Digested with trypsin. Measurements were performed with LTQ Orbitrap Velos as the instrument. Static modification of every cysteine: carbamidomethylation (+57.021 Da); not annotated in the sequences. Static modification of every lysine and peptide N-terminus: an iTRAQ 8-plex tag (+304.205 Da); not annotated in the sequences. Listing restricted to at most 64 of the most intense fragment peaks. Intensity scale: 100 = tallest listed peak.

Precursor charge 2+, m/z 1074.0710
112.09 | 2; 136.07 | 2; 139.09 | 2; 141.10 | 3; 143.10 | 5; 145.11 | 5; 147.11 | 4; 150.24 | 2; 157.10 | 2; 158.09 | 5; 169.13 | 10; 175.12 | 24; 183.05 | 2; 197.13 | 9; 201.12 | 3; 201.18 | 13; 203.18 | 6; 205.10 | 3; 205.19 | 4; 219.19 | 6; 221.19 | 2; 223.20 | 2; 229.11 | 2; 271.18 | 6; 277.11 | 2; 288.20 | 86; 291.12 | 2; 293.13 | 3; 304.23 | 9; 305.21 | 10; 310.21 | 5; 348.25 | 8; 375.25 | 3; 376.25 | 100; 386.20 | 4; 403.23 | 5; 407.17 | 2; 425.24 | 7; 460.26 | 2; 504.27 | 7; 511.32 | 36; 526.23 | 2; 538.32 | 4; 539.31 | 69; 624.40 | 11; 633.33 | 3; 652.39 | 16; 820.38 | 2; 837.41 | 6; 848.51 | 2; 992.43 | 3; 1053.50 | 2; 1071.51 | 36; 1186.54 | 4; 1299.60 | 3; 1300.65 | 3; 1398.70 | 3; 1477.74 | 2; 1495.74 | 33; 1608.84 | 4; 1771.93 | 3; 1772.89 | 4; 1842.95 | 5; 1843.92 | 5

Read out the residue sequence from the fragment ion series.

At charge 2+, a precursor m/z of 1074.0710 gives a neutral mass of 2146.127 Da.

y series (read from the C-terminus; start 19.018, water plus a proton):
y1 175.12: +156.10 = R
y2 288.20: +113.08 = L/I
y3 403.23: +115.03 = D
y4 504.27: +101.04 = T
y5 633.33: +129.06 = E
y7 837.41: +204.08 = tentatively F + G, order unknown
y9 1071.51: +234.10 = tentatively A + Y, or F + S, or H + P, order unknown
y10 1186.54: +115.03 = D
y12 1398.70: +212.16 = tentatively L/I + V, order unknown
y13 1495.74: +97.04 = P
y14 1608.84: +113.10 = L/I
Interval from the last y ion to the full peptide (MH+): 538.29 = tentatively A + Y, or F + S, after taking off the terminal +304.21, order unknown

b ladder, read from the N-terminal end, beginning with a proton (1.007):
b1 376.25: +375.24 = A with the terminal +304.21
b2 539.31: +163.06 = Y
b3 652.39: +113.08 = L/I
b5 848.51: +196.12 = tentatively P + V, order unknown

From b 848.51, y 1398.70 and the neutral mass: 99.07 = V
From b 848.51, y 1186.54 and the neutral mass: 113.09 = L/I

Combined: AYLPVLD<gap 234.10><gap 204.08>ETDLR. These steps give only the mass of each gap. Each L may be isoleucine.

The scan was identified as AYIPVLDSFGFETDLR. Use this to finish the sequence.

234.10 Da is SF, whose residues add up to 234.100.
204.08 Da is GF, whose residues add up to 204.090.
Calculated mass 2146.125 Da; observed 2146.127 Da.

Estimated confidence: high, 99%
Annotated peaks: 175.12 y1+, 288.20 y2+, 403.23 y3+, 504.27 y4+, 633.33 y5+, 837.41 y7+, 1071.51 y9+, 1186.54 y10+, 1299.60 y11+, 1398.70 y12+, 1495.74 y13+, 1608.84 y14+, 376.25 b1+, 539.31 b2+, 652.39 b3+, 848.51 b5+, 158.09 y1-NH3+, 271.18 y2-NH3+, 386.20 y3-NH3+, 820.38 y7-NH3+, 1053.50 y9-H2O+, 1477.74 y13-H2O+, 348.25 a1+, 511.32 a2+, 624.40 a3+, 169.13 PV-CO internal, 197.13 PV internal, 205.10 FG internal, 310.21 IPV internal, 425.24 PVLD internal, 112.09 immonium R-NH3, 136.07 immonium Y, 305.21 cleaved tag